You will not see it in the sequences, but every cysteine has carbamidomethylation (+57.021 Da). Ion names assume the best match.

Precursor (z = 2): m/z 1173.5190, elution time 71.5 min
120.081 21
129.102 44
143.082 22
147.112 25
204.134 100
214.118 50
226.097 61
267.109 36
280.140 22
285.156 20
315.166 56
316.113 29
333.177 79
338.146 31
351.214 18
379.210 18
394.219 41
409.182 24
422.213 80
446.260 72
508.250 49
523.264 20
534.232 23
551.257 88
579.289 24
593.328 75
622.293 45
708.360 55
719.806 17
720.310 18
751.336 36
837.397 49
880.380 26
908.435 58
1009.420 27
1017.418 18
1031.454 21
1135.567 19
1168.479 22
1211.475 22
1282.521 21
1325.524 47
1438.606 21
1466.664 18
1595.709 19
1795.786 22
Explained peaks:
147.112	y1
204.134	y2
333.177	y3
446.260	y4
593.328	y5
708.360	y6
837.397	y7
908.435	y8
1135.567	y10
1466.664	y13
1595.709	y14
1795.786	y16
1031.454	y18^2
143.082	b1
214.118	b2
285.156	b3
422.213	b4
551.257	b5
622.293	b6
751.336	b7
880.380	b8
1009.420	b9
1211.475	b11
1325.524	b12
1438.606	b13
719.806	b13^2
129.102	y1-H2O
315.166	y3-H2O
394.219	a4
523.264	a5
267.109	int. HE
280.140	int. AAH
316.113	int. AED
338.146	int. AHE
409.182	int. AAHE
120.081	immonium F
720.310	b13^2 iso1
Putative peptide: [Carbamyl]-VAAHEAEEESDNIAEDFLEGK
Match confidence: 0.99
Modifications: carbamylation on the N-terminus; Chemical formula: C98H148N26O41; Monoisotopic mass: 2345.0295 Da; Source protein: Vacuolar protein sorting-associated protein 37A (VPS37A, Q8NEZ2); Residues: 336-356; Organism: Homo sapiens; Observed mass: 2345.023 Da; Order taken from the database: S10-D11

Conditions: Source organism: Homo sapiens. Sample conditions: clinical group: histologically normal; time: adult; material: CD4+ T cells; extract: basic reversed-phase peptide fractionation; method: basic reversed-phase fractionation, LTQ Orbitrap Elite; fraction: 09. The proteins were cleaved with trypsin. Precursors were fragmented using HCD.